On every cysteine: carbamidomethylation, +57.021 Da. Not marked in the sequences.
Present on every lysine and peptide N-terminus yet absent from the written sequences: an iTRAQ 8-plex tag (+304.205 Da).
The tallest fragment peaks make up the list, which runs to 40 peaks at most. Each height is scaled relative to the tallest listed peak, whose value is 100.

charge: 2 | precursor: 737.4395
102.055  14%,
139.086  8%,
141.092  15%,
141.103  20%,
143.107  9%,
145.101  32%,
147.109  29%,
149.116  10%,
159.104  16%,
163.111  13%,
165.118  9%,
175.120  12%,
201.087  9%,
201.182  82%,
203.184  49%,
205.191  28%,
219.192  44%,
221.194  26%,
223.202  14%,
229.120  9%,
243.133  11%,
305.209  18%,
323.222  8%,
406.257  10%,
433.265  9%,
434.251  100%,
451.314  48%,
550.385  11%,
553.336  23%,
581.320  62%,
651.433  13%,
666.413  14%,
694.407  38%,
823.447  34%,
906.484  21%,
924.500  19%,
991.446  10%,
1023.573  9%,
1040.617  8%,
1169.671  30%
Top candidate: EFLETVK [0.99]
Formula: C54[13C]14H112N14[15N]2O19 | Calculated mass: 1472.8700 Da | Matched intensity: 48% | Cleavages seen: 6 of 6 | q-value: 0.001 | Neutral mass: 1472.864 Da | Order not shown by the fragments: none
Assigned peaks:
102.055  14% = immonium E,
139.086  8% = none,
141.092  15% = none,
141.103  20% = none,
143.107  9% = none,
145.101  32% = none,
147.109  29% = none,
149.116  10% = none,
159.104  16% = none,
163.111  13% = none,
165.118  9% = none,
175.120  12% = none,
201.087  9% = none,
201.182  82% = none,
203.184  49% = none,
205.191  28% = none,
219.192  44% = none,
221.194  26% = none,
223.202  14% = none,
229.120  9% = none,
243.133  11% = int. LE,
305.209  18% = cleaved tag,
323.222  8% = none,
406.257  10% = a1,
433.265  9% = none,
434.251  100% = b1,
451.314  48% = y1,
550.385  11% = y2,
553.336  23% = a2,
581.320  62% = b2,
651.433  13% = y3,
666.413  14% = a3,
694.407  38% = b3,
823.447  34% = b4,
906.484  21% = b5-H2O,
924.500  19% = b5,
991.446  10% = none,
1023.573  9% = b6,
1040.617  8% = y6,
1169.671  30% = none

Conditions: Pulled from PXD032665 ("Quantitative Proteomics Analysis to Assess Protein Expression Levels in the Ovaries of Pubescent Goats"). Sample species: Capra hircus. Recorded for this sample: strain: Anhui white goat; material: ovary; itraq mix: prepubertal and pubertal ovaries. The protease used was trypsin. Analysis was carried out on Q Exactive HF.